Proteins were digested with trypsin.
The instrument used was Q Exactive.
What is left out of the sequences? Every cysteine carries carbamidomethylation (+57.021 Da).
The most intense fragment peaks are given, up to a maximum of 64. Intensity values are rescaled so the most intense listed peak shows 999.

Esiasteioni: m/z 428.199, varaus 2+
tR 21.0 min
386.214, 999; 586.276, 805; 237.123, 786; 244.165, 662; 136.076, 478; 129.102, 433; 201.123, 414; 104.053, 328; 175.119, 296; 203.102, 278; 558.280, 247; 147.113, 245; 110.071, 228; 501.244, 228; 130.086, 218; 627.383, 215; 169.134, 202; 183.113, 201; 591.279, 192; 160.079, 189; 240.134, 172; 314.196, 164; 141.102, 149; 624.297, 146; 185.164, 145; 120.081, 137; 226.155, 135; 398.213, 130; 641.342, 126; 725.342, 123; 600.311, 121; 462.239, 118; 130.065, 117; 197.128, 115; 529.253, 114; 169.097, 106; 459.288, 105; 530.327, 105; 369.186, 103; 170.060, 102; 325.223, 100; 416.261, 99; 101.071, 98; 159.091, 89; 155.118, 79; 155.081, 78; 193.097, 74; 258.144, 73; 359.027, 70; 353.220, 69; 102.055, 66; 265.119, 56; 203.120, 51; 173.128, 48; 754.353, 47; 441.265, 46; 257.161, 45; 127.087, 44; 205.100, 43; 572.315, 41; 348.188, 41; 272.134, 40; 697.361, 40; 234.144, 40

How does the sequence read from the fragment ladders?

The precursor at m/z 428.199 with charge 2+ has a neutral mass of 854.383 Da.

The y series goes from the C-terminus, and its starting value is water plus a proton (19.018):
y1 147.113: +128.095 = K
y2 244.165: +97.052 = P
y4 462.239: +218.074 = a mass that would fit A + M(+15.99), or M + S
y5 591.279: +129.040 = E
y6 754.353: +163.074 = Y
From the last y ion to the whole peptide (MH+): 101.04 = T

Sequence with mass gaps: TYE<218.074>PK.

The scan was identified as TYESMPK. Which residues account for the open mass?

- SM: calculated 218.073, observed 218.074
The whole peptide comes to 854.384 Da, against 854.383 measured.

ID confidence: high
Peaks accounted for: 102.055 -> immonium E, 104.053 -> immonium M, 129.102 -> y1-H2O, 130.086 -> y1-NH3, 136.076 -> immonium Y, 147.113 -> y1, 226.155 -> y2-H2O, 237.123 -> a2, 244.165 -> y2, 265.119 -> b2, 462.239 -> y4, 591.279 -> y5, 754.353 -> y6